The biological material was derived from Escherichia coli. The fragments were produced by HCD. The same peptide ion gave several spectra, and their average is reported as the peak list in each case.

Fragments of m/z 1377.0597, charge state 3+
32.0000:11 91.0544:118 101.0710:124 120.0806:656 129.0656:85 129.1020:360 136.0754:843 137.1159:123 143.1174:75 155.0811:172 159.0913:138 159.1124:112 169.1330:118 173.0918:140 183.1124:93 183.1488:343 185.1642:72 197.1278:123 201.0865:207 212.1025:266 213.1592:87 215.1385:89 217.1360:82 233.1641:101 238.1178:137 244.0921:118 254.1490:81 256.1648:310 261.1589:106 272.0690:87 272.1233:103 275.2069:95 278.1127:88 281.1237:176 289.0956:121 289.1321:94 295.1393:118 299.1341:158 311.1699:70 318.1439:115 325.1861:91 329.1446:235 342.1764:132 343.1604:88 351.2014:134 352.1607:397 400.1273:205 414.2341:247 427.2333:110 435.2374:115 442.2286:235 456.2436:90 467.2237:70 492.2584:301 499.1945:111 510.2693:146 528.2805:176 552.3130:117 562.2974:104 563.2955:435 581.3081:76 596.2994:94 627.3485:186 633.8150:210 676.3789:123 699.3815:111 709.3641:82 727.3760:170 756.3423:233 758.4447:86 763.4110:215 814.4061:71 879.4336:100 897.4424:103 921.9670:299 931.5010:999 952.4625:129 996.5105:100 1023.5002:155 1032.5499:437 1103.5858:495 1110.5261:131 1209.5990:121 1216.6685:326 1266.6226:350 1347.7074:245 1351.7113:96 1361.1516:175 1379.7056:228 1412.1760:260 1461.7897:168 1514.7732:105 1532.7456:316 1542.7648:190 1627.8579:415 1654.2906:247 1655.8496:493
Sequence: C(pyrocam)QQVTRPVASVGLYIPGGSAPLFSTVLMLATPASIAGC(cam)KK (prob. 0.99)
Monoisotopic mass: 4128.1574 Da
Share of listed intensity explained: 60%
Source protein: Histidinol dehydrogenase (hisD, P06988)
Position in protein: 117-156
Fragment matches: immonium Q = 101.07, immonium F = 120.08, AG internal = 129.07, y1-H2O = 129.10, immonium Y = 136.08, PG internal = 155.08, PV-CO internal = 169.13, AT internal = 173.09, VL-CO internal = 185.16, PV internal = 197.13, PGG internal = 212.10, VL internal = 213.16, LF-CO internal = 233.16, y4-NH3^2+ = 238.12, LF internal = 261.16, b2 = 272.07, y2 = 275.21, AGC(cam) internal = 289.10, C(cam)K internal = 289.13, PGGS internal = 299.13, IPGG internal = 325.19, b3 = 400.13, y3 = 435.24, PGGSAP internal = 467.22, y4 = 492.26, b4 = 499.19, y5 = 563.30, b11-H2O^2+ = 596.30, b12^2+ = 633.82, y6 = 676.38, b6 = 756.34, y7 = 763.41, y9 = 931.50, b8 = 952.46, b9 = 1023.50, y10 = 1032.55, y11 = 1103.59, b10 = 1110.53, b11 = 1209.60, y12 = 1216.67, b12 = 1266.62, y13 = 1347.71, a13 = 1351.71, b13 = 1379.71, a14 = 1514.77, b14 = 1542.76, a15 = 1627.86, b15 = 1655.85